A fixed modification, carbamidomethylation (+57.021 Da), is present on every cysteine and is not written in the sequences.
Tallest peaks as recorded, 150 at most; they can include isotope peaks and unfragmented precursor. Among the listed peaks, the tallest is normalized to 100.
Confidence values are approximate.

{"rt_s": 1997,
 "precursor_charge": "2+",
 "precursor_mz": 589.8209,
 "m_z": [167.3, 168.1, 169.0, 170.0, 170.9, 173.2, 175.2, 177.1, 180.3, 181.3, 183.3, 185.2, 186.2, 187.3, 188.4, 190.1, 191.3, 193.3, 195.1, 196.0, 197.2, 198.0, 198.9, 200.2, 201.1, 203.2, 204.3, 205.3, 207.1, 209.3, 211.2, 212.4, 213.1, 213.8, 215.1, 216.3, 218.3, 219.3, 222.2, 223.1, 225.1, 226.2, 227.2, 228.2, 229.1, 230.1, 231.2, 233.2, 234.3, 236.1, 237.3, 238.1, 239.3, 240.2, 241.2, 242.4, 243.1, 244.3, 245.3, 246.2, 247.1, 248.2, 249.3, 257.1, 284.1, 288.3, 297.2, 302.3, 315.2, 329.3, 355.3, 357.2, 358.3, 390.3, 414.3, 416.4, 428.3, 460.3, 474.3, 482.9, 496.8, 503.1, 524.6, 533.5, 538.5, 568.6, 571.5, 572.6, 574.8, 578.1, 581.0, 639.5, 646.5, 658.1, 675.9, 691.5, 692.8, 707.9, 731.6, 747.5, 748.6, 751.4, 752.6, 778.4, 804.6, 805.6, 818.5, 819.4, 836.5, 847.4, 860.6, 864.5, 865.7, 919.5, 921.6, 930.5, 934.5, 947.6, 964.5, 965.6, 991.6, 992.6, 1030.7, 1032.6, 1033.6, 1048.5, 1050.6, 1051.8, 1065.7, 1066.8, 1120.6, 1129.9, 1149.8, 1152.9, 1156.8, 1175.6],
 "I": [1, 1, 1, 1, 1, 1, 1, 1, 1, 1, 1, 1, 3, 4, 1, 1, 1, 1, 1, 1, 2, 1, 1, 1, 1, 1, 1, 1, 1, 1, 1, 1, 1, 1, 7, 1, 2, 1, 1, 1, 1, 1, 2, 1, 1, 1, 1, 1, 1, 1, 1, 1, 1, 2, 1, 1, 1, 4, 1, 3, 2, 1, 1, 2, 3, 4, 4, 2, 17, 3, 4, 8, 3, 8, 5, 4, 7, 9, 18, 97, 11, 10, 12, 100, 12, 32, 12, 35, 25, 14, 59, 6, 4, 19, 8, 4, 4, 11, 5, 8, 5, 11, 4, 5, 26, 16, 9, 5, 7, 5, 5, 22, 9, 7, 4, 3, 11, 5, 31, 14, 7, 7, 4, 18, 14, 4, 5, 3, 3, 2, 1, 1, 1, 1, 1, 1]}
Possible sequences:
- ITCGYRLPAK [99%]
Mods: only the fixed ones
Error: -0.4 ppm
Intensity explained: 54%
Bonds covered: 7 of 9
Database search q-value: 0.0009
Observed mass: 1177.627 Da
Identified fragments: 315.2 (y3), 428.3 (y4), 747.5 (y6), 804.6 (y7), 964.5 (y8), 482.9 (y8²⁺), 1065.7 (y9), 533.5 (y9²⁺), 215.1 (b2), 751.4 (b6), 864.5 (b7), 1032.6 (b9), 297.2 (y3-H2O), 1048.5 (y9-NH3), 357.2 (b3-H2O), 414.3 (b4-H2O), 847.4 (b7-NH3), 187.3 (a2), 836.5 (a7), 581.0 (precursor-H2O²⁺), 748.6 (y6 13C), 752.6 (b6 13C), 805.6 (y7 13C), 965.6 (y8 13C), 1033.6 (b9 13C), 1066.8 (y9 13C)

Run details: The runs appear to be MaxQuant result tables from an Orbitrap Elite acquisition labelled 'Sol', possibly a soluble fraction, numbered 2 to 6. Protease used: trypsin. Low-resolution MS/MS; allow 0.5 m/z on fragment masses.